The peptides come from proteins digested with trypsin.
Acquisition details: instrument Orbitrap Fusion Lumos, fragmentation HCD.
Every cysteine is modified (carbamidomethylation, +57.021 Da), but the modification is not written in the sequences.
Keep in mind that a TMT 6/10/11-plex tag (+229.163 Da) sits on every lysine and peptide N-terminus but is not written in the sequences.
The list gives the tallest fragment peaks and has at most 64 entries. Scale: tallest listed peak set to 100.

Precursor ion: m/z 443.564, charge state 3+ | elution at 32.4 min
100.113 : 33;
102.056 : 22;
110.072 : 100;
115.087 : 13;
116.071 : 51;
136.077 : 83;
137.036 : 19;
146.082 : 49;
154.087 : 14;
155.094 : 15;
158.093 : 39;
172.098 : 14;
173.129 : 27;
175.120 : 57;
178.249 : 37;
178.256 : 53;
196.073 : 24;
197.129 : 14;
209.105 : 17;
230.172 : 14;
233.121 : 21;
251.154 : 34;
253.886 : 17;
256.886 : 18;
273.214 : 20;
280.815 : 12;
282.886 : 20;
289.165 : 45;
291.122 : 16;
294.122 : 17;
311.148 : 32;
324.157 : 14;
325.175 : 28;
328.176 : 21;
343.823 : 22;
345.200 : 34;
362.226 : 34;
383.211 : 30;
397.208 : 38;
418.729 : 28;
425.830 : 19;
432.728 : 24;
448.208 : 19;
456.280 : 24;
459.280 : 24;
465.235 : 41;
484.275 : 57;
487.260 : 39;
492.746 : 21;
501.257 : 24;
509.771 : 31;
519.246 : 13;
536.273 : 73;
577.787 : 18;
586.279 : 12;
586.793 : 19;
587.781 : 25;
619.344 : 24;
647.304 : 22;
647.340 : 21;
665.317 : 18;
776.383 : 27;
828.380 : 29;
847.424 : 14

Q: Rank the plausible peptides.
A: DRYEAHH[+15.9949]R (probable)

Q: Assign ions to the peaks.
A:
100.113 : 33 ?;
102.056 : 22 imm. E;
110.072 : 100 imm. H;
115.087 : 13 ?;
116.071 : 51 ?;
136.077 : 83 imm. Y;
137.036 : 19 ?;
146.082 : 49 ?;
154.087 : 14 ?;
155.094 : 15 ?;
158.093 : 39 y1-NH3;
172.098 : 14 ?;
173.129 : 27 ?;
175.120 : 57 y1;
178.249 : 37 ?;
178.256 : 53 ?;
196.073 : 24 ?;
197.129 : 14 ?;
209.105 : 17 internal AH;
230.172 : 14 intact tag;
233.121 : 21 y3^2;
251.154 : 34 b2^2;
253.886 : 17 ?;
256.886 : 18 ?;
273.214 : 20 ?;
280.815 : 12 ?;
282.886 : 20 ?;
289.165 : 45 ?;
291.122 : 16 internal HH[+15.9949];
294.122 : 17 ?;
311.148 : 32 y2-NH3;
324.157 : 14 y5-H2O^2;
325.175 : 28 ?;
328.176 : 21 y2;
343.823 : 22 ?;
345.200 : 34 b1;
362.226 : 34 ?;
383.211 : 30 ?;
397.208 : 38 b4^2;
418.729 : 28 ?;
425.830 : 19 ?;
432.728 : 24 b5^2;
448.208 : 19 y3-NH3;
456.280 : 24 ?;
459.280 : 24 ?;
465.235 : 41 y3;
484.275 : 57 b2-NH3;
487.260 : 39 ?;
492.746 : 21 y7^2;
501.257 : 24 b6^2;
509.771 : 31 ?;
519.246 : 13 y4-NH3;
536.273 : 73 y4;
577.787 : 18 b7^2;
586.279 : 12 ?;
586.793 : 19 ?;
587.781 : 25 ?;
619.344 : 24 ?;
647.304 : 22 y5-H2O;
647.340 : 21 b3-NH3;
665.317 : 18 y5;
776.383 : 27 b4-NH3;
828.380 : 29 y6;
847.424 : 14 b5-NH3

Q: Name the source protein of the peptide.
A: ATPase AAA-2 domain protein (Dhaf_0389, B8G1T3), residues 364 to 371.

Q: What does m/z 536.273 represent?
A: The identity of the m/z 536.273 peak is y4: the last 4 residues (AHHR), charge 1+.

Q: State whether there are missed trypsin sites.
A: Yes, 1; the enzyme did not cut after R2.